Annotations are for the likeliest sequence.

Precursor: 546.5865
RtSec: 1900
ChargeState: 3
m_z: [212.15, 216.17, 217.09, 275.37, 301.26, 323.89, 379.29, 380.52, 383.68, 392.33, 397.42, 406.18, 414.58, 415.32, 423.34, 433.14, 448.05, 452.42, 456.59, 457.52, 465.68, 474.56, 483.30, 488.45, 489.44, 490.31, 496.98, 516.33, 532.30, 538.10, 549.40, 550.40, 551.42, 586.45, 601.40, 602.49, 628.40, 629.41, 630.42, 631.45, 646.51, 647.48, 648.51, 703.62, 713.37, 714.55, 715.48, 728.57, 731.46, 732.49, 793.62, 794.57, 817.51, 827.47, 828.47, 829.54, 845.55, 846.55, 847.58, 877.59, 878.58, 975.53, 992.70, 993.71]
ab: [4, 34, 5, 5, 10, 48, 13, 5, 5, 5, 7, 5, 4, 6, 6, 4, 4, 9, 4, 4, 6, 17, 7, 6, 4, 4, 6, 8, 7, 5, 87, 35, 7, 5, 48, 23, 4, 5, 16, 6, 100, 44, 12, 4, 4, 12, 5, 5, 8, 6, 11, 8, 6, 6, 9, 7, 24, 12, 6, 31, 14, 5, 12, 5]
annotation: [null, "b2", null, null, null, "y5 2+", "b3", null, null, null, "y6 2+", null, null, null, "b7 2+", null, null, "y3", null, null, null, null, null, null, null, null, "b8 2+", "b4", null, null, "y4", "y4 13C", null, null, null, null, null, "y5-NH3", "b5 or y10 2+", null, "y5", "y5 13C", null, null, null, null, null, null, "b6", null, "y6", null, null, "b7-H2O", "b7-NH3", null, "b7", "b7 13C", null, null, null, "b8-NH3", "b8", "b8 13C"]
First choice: SQYHNTNFPPNYR - confident, 99%
Modified residues: none | Formula: C73H100N22O22 | Calculated mass: 1636.7383 Da | Explained intensity: 60% | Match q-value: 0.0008 | Precursor neutral mass: 1636.738 Da

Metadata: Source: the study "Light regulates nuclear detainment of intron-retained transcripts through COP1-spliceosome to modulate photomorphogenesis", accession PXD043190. The sample is from Arabidopsis thaliana. Sample details: genotype: DCS4 overexpression (Flag tag); treatment: immunoprecipitation bait DCS4 (Flag tag). Digestion: trypsin. Acquisition: HCD on Orbitrap Fusion. Fragment m/z values are accurate only to about 0.5.